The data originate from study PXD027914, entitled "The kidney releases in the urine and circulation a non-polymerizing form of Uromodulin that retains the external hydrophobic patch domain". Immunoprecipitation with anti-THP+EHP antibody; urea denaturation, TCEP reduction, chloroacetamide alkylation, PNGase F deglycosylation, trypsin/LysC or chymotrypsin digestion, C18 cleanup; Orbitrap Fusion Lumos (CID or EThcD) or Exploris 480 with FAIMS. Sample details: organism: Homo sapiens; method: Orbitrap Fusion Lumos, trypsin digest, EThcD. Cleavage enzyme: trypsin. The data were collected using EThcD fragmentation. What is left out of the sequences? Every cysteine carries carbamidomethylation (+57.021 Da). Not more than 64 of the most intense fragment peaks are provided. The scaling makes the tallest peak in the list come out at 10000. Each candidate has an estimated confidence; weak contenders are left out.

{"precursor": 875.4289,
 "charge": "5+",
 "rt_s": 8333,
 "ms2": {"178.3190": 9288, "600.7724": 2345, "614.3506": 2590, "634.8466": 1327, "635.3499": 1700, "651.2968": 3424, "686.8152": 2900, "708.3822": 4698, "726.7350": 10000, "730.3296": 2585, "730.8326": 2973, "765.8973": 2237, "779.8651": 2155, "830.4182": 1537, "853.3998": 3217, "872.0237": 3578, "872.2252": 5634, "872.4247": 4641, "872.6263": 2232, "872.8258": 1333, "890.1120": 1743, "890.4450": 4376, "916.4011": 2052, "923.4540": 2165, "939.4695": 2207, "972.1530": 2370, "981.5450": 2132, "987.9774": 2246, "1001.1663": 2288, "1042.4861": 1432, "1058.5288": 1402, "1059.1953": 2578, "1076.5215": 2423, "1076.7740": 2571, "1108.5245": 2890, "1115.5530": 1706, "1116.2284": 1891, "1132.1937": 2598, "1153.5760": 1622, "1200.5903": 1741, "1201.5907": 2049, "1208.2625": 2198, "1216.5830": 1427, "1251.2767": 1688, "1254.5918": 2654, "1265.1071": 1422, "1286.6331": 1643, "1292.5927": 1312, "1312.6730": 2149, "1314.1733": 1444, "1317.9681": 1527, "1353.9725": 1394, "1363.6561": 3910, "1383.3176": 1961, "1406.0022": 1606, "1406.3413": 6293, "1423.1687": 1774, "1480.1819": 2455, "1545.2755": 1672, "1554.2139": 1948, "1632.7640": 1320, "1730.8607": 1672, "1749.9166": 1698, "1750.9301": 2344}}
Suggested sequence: LPSALDNRPMRFDEWEAISPQTIFVSATPGNYEAEHAGR (0.99)
Modified residues: none
Calculated monoisotopic mass: 4372.0971 Da
Precursor error: +2.5 ppm
Matched intensity: 59%
Backbone bonds with an ion: 21 of 38
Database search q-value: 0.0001
Precursor neutral mass: 4372.108 Da
Ion assignments:
c38³⁺ isotope 1406.3413
prec-NH3⁵⁺ isotope 872.2252
c12²⁺ 708.3822
prec-NH3⁵⁺ 2nd isotope 872.4247
b23³⁺ isotope 890.4450
prec-NH3⁵⁺ 872.0237
y12²⁺ 651.2968
y16²⁺ 853.3998
y14²⁺ isotope 730.8326
y13²⁺ 686.8152
z21²⁺ 1108.5245
c6 614.3506
y14²⁺ 730.3296
z27²⁺ 1480.1819
b25³⁺ 972.1530
y11²⁺ 600.7724
b26³⁺ 1001.1663
c16²⁺ 987.9774
c13²⁺ 765.8973
prec-NH3⁵⁺ 3rd isotope 872.6263
c15²⁺ 923.4540
y15²⁺ 779.8651
c9 981.5450
z8 916.4011
b23³⁺ 890.1120
z23²⁺ 1200.5903
c30³⁺ 1115.5530
c11²⁺ isotope 635.3499
c27²⁺ 1545.2755
c22²⁺ 1286.6331
c31³⁺ 1153.5760
c38³⁺ 1406.0022
c14²⁺ 830.4182
z24²⁺ 1265.1071
b28³⁺ 1058.5288
z36³⁺ 1353.9725
c11²⁺ 634.8466
z34³⁺ 1292.5927